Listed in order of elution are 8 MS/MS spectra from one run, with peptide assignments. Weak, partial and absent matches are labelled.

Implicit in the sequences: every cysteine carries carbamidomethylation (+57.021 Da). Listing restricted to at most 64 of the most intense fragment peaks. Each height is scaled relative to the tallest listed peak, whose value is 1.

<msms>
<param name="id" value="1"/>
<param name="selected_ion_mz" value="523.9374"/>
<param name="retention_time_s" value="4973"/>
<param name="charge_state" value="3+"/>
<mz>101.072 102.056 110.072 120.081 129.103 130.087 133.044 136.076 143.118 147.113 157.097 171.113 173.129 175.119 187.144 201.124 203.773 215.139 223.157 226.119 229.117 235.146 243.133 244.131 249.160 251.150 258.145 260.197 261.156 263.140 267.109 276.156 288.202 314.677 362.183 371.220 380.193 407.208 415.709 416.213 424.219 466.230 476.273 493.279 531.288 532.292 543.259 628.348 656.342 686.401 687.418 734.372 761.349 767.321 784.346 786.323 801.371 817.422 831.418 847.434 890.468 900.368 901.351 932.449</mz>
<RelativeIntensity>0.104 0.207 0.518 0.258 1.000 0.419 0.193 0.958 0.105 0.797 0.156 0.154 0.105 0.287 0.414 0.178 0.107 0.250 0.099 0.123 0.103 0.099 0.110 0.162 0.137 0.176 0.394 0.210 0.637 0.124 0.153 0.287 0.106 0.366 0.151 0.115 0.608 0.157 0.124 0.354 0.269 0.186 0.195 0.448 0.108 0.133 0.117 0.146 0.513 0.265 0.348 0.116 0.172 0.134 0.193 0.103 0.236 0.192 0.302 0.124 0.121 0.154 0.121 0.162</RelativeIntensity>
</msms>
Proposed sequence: LEHLYLNNN(-nh3)SIEK (speculative) or LEHLYLN(-nh3)NNSIEK (speculative) or LEHLYLNN(-nh3)NSIEK (speculative)
Ion assignments (first sequence):
* 102.056 = immonium E
* 110.072 = immonium H
* 129.103 = y1-H2O
* 130.087 = y1-NH3
* 136.076 = immonium Y
* 147.113 = y1
* 215.139 = a2
* 243.133 = b2
* 258.145 = y2-H2O
* 276.156 = y2
* 362.183 = b3-H2O
* 380.193 = b3
* 476.273 = y4
* 493.279 = b4
* 543.259 = internal-EHLY
* 628.348 = a5
* 656.342 = b5
* 784.346 = y7-NH3
* 801.371 = y7

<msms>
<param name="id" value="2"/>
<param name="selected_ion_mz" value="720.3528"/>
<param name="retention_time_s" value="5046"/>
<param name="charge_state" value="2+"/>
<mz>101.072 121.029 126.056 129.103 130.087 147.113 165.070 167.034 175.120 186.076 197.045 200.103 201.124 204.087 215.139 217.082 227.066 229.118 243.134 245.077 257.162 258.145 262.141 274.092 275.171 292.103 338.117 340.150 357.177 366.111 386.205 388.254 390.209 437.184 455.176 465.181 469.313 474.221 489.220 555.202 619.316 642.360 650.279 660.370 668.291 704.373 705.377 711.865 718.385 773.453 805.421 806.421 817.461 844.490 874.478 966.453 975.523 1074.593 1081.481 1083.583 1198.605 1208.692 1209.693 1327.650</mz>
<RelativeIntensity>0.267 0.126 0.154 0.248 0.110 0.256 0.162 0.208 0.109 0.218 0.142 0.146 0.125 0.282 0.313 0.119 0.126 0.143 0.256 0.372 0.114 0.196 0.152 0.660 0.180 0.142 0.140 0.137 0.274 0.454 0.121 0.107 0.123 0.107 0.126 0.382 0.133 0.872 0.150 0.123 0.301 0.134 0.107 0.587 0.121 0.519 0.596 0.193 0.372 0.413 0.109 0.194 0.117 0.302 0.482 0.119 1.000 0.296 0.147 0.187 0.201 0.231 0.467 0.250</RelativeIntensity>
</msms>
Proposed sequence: M(ox)W(diox)VTGVVTQGASR (good)
Mods: oxidation on M1 and dioxidation on W2 | Molecular formula: C60H98N18O21S | Calculated mass: 1438.6875 Da | Precursor mass error: +2.5 ppm | Backbone bonds with an ion: 8 of 12 | Order not fixed by the main ion series: M1-W2, T8-Q9, G10-S12
Ion assignments:
* 101.072 = immonium Q
* 175.120 = y1
* 258.145 = internal-VTG
* 338.117 = a2
* 366.111 = b2
* 386.205 = internal-VTQG
* 390.209 = y4
* 437.184 = a3
* 465.181 = b3
* 619.316 = y6
* 718.385 = y7
* 817.461 = y8
* 874.478 = y9
* 975.523 = y10
* 1074.593 = y11

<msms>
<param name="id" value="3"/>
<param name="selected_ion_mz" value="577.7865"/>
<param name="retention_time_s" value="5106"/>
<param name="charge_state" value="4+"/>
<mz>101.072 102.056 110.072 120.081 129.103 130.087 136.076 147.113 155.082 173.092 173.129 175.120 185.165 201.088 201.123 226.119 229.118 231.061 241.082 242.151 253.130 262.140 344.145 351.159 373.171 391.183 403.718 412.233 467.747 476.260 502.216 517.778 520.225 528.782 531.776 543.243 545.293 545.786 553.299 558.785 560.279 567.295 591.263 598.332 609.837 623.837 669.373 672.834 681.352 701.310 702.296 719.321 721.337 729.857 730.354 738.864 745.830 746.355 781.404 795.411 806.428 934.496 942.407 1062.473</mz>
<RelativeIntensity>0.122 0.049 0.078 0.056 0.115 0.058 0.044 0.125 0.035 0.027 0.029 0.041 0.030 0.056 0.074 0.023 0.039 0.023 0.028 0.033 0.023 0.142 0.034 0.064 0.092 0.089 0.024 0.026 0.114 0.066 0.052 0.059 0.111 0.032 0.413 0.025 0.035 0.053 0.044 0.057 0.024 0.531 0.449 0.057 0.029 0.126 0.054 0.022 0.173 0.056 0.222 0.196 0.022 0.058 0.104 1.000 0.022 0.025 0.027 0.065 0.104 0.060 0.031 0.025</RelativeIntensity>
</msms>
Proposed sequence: (fo)-KALQEAHQQALDDLQAEEDK (fair)
Ion assignments:
* 101.072 = immonium Q
* 102.056 = immonium E
* 110.072 = immonium H
* 129.103 = a1
* 130.087 = y1-NH3
* 147.113 = y1
* 173.092 = internal-EA-CO
* 201.088 = internal-EA
* 201.123 = internal-LD-CO
* 229.118 = internal-LD
* 231.061 = internal-DD
* 242.151 = internal-LQ
* 262.140 = y2
* 351.159 = y6-H2O++
* 373.171 = y3-H2O
* 391.183 = y3
* 403.718 = b7++
* 467.747 = b8++
* 502.216 = y4-H2O
* 520.225 = y4
* 531.776 = b9++
* 558.785 = b10-NH3++
* 567.295 = b10++
* 591.263 = y5
* 598.332 = b5
* 623.837 = b11++
* 669.373 = b6
* 672.834 = b12-NH3++
* 681.352 = b12++
* 701.310 = y6-H2O
* 702.296 = y6-NH3
* 719.321 = y6
* 721.337 = b19+++
* 729.857 = b13-H2O++
* 730.354 = b13-NH3++
* 738.864 = b13++
* 795.411 = b14++
* 806.428 = b7
* 934.496 = b8
* 1062.473 = y9

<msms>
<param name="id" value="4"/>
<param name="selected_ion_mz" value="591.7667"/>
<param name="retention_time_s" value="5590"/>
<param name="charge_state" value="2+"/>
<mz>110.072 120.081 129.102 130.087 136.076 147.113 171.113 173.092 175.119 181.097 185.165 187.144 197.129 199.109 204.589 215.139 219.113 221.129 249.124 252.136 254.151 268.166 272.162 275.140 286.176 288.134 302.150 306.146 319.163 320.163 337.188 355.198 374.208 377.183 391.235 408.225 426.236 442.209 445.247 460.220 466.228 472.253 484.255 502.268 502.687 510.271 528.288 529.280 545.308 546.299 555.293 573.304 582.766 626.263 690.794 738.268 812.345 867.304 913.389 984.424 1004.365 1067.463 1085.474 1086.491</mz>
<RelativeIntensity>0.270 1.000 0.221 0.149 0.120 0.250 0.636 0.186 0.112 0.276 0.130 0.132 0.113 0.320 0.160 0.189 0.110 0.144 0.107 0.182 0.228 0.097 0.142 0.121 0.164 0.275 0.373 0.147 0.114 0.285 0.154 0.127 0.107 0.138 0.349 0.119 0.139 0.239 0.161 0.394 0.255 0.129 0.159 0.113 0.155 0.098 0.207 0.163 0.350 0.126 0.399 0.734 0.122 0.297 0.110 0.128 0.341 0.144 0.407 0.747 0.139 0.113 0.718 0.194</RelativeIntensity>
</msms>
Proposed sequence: PTATWCFGDK (firm)
Mods: only the fixed ones | Molecular formula: C53H75N13O16S | Calculated mass: 1181.5175 Da | Precursor mass error: +1.1 ppm | Backbone bonds with an ion: 8 of 9 | Order not fixed by the main ion series: G8-D9
Ion assignments:
* 120.081 = immonium F
* 129.102 = y1-H2O
* 130.087 = y1-NH3
* 147.113 = y1
* 171.113 = a2
* 181.097 = b2-H2O
* 199.109 = b2
* 252.136 = b3-H2O
* 319.163 = y3
* 460.220 = internal-TATW
* 466.228 = y4
* 582.766 = prec-H2O++
* 626.263 = y5
* 812.345 = y6
* 913.389 = y7
* 984.424 = y8
* 1067.463 = y9-H2O
* 1085.474 = y9

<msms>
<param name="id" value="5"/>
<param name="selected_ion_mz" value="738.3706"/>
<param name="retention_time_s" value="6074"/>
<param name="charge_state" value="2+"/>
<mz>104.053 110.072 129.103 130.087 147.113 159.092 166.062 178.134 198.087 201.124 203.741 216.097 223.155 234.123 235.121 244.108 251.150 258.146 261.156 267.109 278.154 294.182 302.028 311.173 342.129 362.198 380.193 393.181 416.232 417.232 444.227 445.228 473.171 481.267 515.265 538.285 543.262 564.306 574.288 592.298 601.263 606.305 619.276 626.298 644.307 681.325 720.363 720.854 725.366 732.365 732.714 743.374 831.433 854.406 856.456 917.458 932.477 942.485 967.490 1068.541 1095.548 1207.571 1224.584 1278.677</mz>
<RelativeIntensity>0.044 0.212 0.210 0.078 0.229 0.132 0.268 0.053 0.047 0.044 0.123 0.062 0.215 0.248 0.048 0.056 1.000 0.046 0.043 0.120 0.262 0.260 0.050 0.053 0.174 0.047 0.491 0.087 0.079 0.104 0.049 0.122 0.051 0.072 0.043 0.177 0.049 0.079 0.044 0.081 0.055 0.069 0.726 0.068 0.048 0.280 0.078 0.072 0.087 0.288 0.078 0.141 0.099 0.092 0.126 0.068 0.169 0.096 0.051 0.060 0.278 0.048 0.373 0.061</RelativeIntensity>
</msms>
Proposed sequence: LHEYTVLPEDMK at M+1 (firm)
Mods: none | Molecular formula: C66H103N15O21S | Calculated mass: 1473.7174 Da | Backbone bonds with an ion: 10 of 11 | Order not fixed by the main ion series: P8-E9
Ion assignments:
* 104.053 = immonium M
* 110.072 = immonium H
* 129.103 = y1-H2O
* 130.087 = y1-NH3
* 147.113 = y1
* 201.124 = internal-TV
* 223.155 = a2
* 251.150 = b2
* 267.109 = internal-HE
* 278.154 = y2
* 342.129 = internal-PED
* 380.193 = b3
* 393.181 = y3
* 473.171 = internal-PEDM
* 515.265 = a4
* 543.262 = b4
* 601.263 = y5-H2O
* 619.276 = y5
* 626.298 = b5-H2O
* 644.307 = b5
* 681.325 = y11++
* 725.366 = b6-H2O
* 732.365 = y6
* 743.374 = b6
* 831.433 = y7
* 856.456 = b7
* 932.477 = y8
* 1095.548 = y9
* 1224.584 = y10

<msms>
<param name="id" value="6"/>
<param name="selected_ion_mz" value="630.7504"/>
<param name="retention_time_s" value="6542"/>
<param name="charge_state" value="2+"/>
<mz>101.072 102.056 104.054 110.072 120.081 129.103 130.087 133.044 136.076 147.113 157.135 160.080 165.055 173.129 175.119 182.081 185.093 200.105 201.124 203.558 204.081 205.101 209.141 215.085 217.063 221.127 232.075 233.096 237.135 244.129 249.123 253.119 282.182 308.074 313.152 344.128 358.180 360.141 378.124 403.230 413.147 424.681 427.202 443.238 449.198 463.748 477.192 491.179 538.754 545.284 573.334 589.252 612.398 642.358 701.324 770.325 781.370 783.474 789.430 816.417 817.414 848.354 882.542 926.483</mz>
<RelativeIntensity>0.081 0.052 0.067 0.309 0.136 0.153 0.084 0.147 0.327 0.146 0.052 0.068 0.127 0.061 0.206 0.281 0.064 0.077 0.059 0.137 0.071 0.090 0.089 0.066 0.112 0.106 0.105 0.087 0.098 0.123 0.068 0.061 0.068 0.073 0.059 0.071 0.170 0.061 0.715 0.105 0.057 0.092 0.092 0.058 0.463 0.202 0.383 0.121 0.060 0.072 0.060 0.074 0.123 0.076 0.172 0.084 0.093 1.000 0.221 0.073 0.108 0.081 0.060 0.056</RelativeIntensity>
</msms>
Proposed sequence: MTEEPLM(ox)CAY (firm)
Mods: oxidation on M7 | Molecular formula: C52H81N11O19S3 | Calculated mass: 1259.4872 Da | Precursor mass error: -0.8 ppm | Backbone bonds with an ion: 6 of 9 | Order not fixed by the main ion series: M1-T2, P5-L6
Ion assignments:
* 102.056 = immonium E
* 104.054 = immonium M
* 133.044 = immonium C(cam)
* 136.076 = immonium Y
* 182.081 = y1
* 205.101 = a2
* 215.085 = b2-H2O
* 233.096 = b2
* 253.119 = y2
* 344.128 = b3-H2O
* 413.147 = y3
* 491.179 = b4
* 701.324 = b6
* 770.325 = y6
* 848.354 = b7

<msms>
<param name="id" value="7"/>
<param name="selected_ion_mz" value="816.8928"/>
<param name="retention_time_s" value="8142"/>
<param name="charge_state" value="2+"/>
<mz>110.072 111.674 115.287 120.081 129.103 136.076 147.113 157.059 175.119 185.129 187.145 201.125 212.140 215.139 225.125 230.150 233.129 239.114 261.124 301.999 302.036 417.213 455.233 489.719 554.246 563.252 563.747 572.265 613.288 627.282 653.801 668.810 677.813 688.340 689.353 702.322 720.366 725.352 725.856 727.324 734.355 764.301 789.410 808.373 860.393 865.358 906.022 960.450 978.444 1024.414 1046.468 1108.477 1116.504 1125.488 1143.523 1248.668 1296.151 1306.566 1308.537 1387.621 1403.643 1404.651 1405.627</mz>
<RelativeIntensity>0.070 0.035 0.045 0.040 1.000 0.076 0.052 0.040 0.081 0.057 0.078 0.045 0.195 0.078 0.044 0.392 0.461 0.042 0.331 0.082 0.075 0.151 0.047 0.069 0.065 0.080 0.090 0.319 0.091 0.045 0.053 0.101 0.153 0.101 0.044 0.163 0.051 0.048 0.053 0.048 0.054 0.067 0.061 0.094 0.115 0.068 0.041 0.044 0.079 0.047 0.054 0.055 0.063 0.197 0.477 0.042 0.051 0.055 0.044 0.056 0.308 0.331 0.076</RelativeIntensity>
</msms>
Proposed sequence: TKPYPWGDGNHTLF (firm)
Mods: none | Molecular formula: C77H105N19O21 | Calculated mass: 1631.7732 Da | Precursor mass error: -1.3 ppm | Backbone bonds with an ion: 10 of 13 | Order not fixed by the main ion series: T1-K2, G7-D8, G9-N10
Ion assignments:
* 110.072 = immonium H
* 120.081 = immonium F
* 136.076 = immonium Y
* 187.145 = internal-TL-CO
* 212.140 = b2-H2O
* 215.139 = internal-TL
* 230.150 = b2
* 233.129 = internal-PY-CO
* 239.114 = internal-HT
* 261.124 = internal-PY
* 563.252 = y10-H2O++
* 563.747 = y10-NH3++
* 572.265 = y10++
* 627.282 = b11++
* 653.801 = y11++
* 668.810 = b12-H2O++
* 677.813 = b12++
* 688.340 = y6
* 702.322 = y12++
* 725.352 = b13-H2O++
* 725.856 = b13-H2O++ isotope
* 734.355 = b13++
* 808.373 = prec-NH3++
* 860.393 = y8
* 1046.468 = y9
* 1116.504 = b10
* 1143.523 = y10
* 1403.643 = y12
* 1404.651 = y12 isotope

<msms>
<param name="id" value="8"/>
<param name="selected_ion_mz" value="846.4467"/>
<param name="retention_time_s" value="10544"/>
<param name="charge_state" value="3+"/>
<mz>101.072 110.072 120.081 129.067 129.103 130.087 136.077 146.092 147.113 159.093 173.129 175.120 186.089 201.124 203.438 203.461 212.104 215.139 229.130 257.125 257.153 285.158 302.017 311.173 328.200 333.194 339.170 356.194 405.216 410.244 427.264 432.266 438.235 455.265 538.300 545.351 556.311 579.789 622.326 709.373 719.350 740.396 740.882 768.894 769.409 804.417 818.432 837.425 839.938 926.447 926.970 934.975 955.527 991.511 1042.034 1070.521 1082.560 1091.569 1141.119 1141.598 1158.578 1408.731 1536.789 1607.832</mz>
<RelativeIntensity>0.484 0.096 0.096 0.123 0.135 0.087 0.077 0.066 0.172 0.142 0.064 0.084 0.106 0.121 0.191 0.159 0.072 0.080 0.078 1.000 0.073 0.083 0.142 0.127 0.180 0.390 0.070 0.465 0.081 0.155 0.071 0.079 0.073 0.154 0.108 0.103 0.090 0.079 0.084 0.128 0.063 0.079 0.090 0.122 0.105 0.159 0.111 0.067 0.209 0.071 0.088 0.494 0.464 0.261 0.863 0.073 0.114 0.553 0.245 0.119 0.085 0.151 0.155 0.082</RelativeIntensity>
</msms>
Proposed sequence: AGQVVTIW(kyn)AAGAGATHSPPTDLVWK (good)
Mods: oxidation to kynurenine on W8 | Molecular formula: C115H177N31O34 | Calculated mass: 2536.3074 Da | Precursor mass error: +4.3 ppm | Backbone bonds with an ion: 16 of 24 | Order not fixed by the main ion series: A1-G2, G13-S17, P18-D21
Ion assignments:
* 101.072 = a2
* 110.072 = immonium H
* 129.067 = b2
* 129.103 = y1-H2O
* 130.087 = y1-NH3
* 147.113 = y1
* 159.093 = immonium W
* 173.129 = internal-VT-CO
* 186.089 = internal-GQ
* 201.124 = internal-VT
* 215.139 = internal-TI
* 229.130 = a3
* 257.125 = b3
* 285.158 = internal-GQV
* 328.200 = a4
* 333.194 = y2
* 339.170 = b4-NH3
* 356.194 = b4
* 405.216 = internal-TIW(kyn)
* 432.266 = y3
* 438.235 = b5-NH3
* 455.265 = b5
* 538.300 = b6-H2O
* 545.351 = y4
* 556.311 = b6
* 740.396 = y14++
* 768.894 = y15++
* 804.417 = y16++
* 839.938 = y17++
* 926.447 = y18-NH3++
* 934.975 = y18++
* 955.527 = y8
* 991.511 = y19++
* 1042.034 = y20++
* 1082.560 = y21-H2O++
* 1091.569 = y21++
* 1141.119 = y22++
* 1408.731 = y13
* 1536.789 = y15
* 1607.832 = y16

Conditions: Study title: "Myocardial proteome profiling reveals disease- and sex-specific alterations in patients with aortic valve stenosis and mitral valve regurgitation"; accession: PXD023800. The sample derives from Homo sapiens. Left ventricular myocardial biopsies from patients with aortic valve stenosis, mitral valve regurgitation and healthy donor hearts were profiled by label-free proteomics to find disease- and sex-specific protein changes. Individual samples were measured on an Orbitrap Fusion, and a pooled reference peptide mix from all groups was measured on a Q Exactive HF-X. Sample details: run type: pooled QC; method: Q Exactive HF-X, label-free data-dependent acquisition, unfractionated. Proteins were cut into peptides with trypsin. Precursor fragmentation: HCD.